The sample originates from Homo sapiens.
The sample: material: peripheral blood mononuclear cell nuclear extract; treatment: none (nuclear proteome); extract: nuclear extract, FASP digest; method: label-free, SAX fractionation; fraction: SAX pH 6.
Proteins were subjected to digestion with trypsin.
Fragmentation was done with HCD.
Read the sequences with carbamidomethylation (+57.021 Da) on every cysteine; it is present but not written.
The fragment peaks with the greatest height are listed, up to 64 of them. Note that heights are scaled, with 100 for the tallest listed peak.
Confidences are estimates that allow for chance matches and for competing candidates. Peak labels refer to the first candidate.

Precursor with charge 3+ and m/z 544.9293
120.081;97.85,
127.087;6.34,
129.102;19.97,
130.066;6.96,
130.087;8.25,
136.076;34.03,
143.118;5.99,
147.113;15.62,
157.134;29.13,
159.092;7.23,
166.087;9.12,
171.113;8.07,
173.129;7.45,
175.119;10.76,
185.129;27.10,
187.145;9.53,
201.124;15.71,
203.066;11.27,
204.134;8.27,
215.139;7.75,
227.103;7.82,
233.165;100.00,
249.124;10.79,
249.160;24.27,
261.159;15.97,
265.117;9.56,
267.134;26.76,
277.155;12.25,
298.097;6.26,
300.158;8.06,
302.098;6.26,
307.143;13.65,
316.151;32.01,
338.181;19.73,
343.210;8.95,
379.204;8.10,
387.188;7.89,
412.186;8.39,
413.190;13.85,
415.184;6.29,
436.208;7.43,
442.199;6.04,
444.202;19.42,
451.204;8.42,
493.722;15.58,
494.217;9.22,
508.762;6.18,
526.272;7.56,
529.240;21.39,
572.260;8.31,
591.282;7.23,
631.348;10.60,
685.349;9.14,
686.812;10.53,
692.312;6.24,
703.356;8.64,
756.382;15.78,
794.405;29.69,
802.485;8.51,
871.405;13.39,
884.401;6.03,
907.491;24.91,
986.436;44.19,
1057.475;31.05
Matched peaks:
- y1, 147.113
- y2, 307.143
- y3, 444.202
- y4, 572.260
- y5, 685.349
- y6, 756.382
- y7, 871.405
- y7^2, 436.208
- y8, 986.436
- y8^2, 493.722
- y9, 1057.475
- y9^2, 529.240
- y12^2, 686.812
- b2, 261.159
- y1-H2O, 129.102
- y1-NH3, 130.087
- a2, 233.165
- int IA-CO, 157.134
- int IS-CO, 173.129
- int IA, 185.129
- int IS, 201.124
- int SD, 203.066
- int HC, 298.097
- int DIA, 300.158
- int AN[+0.9840]D, 302.098
- int ISD, 316.151
- int SDIA, 387.188
- int DIAN[+0.9840], 415.184
- F immonium, 120.081
Peptide candidates:
  FISDIAN[+0.9840]DALQHCK, 99%
Chemical formula: C70H109N19O24S; Matched intensity: 61%; Source protein: Transcription initiation factor TFIID subunit 10 (TAF10, Q12962); Protein positions: 162-175; Organism: Homo sapiens; Neutral mass: 1631.766 Da